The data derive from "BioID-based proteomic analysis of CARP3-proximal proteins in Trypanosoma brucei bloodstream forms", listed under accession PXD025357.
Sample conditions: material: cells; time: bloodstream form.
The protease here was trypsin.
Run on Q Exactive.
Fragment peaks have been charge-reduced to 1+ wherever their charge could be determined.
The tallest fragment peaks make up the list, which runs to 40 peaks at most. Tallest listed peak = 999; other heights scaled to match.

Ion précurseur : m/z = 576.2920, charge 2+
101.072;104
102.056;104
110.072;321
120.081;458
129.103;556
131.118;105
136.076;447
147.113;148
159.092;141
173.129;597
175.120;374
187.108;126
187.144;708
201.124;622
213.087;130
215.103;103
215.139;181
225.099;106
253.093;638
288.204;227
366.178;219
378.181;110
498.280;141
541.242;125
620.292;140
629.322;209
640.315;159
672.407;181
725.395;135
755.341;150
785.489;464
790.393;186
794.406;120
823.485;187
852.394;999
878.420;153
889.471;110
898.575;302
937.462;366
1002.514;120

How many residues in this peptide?
Residue count: 10.

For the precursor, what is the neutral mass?
1150.569 Da, found by subtracting 1.00728 from the m/z and multiplying the difference by 2.

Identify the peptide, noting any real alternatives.
  SIVPDVYC(cam)AK (prob. 99%)

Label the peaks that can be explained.
y1-18 129.10
immonium Y 136.08
y1 147.11
a2 173.13
b2 201.12
y3 378.18
y4 541.24
y5 640.32
y6 755.34
y7 852.39

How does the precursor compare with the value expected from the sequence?
Calculated m/z 576.2919 implies an error of +0.2 ppm.

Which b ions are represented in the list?
b2.